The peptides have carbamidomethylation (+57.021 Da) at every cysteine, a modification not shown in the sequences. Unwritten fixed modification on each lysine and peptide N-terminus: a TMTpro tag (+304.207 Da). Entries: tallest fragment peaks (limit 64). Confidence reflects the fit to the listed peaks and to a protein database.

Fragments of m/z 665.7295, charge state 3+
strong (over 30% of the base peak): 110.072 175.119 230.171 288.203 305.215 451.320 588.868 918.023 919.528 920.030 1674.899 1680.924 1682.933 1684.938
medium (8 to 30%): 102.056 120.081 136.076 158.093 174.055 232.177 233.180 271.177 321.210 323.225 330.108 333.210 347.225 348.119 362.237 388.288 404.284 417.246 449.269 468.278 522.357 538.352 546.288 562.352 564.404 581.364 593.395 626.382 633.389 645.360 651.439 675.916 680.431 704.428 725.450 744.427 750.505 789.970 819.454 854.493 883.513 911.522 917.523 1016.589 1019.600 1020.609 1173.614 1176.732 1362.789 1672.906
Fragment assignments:
- y1+, 175.12
- y2+, 288.20
- y3+, 417.25
- y4+, 546.29
- y5+, 645.36
- y6+, 744.43
- y7+, 1176.73
- y7++, 588.87
- y9+, 1362.79
- b1+, 362.24
- b2+, 449.27
- b3+, 562.35
- b4+, 633.39
- b5+, 704.43
- b6+, 819.45
- b7++, 626.38
- b8++, 675.92
- b9++, 725.45
- b10++, 789.97
- b11++, 854.49
- y1-NH3+, 158.09
- y2-NH3+, 271.18
- immonium E, 102.06
- cleaved tag, 305.22
ID: GSLAADKVVEEIR
Confidence in the match: 0.99
Molecular formula: C75[13C]14H153N19[15N]4O27
Theoretical neutral mass: 1994.1657 Da
Error: +0.5 ppm
Bond coverage: 12 of 12
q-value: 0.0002
Protein match: Peroxisomal multifunctional enzyme type 2 (HSD17B4, P51659)
Position in protein: 51-63
Neutral mass: 1994.167 Da
Order not shown by the fragments: none

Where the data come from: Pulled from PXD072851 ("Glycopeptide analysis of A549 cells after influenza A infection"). Experimental condition: organism: Homo sapiens; influenza A virus; strain: A549; material: cells; fraction: F14. Cleavage enzyme: trypsin. Fragmentation: HCD.